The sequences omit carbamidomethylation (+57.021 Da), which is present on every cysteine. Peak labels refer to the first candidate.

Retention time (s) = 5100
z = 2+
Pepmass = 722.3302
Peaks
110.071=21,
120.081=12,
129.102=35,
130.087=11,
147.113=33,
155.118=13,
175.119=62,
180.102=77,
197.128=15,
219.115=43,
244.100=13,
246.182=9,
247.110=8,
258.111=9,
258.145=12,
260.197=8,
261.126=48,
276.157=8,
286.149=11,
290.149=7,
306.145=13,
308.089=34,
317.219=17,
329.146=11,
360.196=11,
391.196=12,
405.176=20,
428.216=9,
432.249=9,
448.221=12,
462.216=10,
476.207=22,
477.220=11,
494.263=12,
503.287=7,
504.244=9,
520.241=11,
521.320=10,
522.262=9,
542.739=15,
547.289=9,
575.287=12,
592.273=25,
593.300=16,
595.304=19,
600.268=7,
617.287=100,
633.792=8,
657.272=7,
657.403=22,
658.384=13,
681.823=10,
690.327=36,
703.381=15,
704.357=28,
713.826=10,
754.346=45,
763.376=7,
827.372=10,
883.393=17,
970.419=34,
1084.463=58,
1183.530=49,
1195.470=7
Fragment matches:
- immonium H, 110.071
- y1, 175.119
- b2-CH4SO, 197.128
- int. M[Oxidation]V-CO, 219.115
- int. M[Oxidation]V, 247.110
- b2, 261.126
- y2-H2O, 286.149
- b3, 360.196
- y3, 391.196
- b7-H2O 2+, 405.176
- y4, 520.241
- y9 2+, 542.739
- y10 2+, 592.273
- y5-NH3, 600.268
- y5, 617.287
- y11-NH3 2+, 657.272
- parent-CH4SO 2+, 690.327
- parent-NH3 2+, 713.826
- y6, 754.346
- b7-CH4SO, 763.376
- b7, 827.372
- y7, 883.393
- y8, 970.419
- y9, 1084.463
- y10, 1183.530
Match: LM[Oxidation]VNSEHPESER
Certainty: secure, 99%
Elemental formula: C58H94N18O23S
Monoisotopic mass: 1442.6460 Da
Error: -0.1 ppm
Protein: Spectrin beta chain (sptbn2, A0AB32TRJ9)
Taxon: Danio rerio
Measured neutral mass: 1442.646 Da

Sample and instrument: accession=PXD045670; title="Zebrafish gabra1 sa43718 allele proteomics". Biological source: Danio rerio. The sample: material: whole brain homogenate. Enzyme used for proteolysis: trypsin. The mass spectrometer used for acquisition was Q Exactive.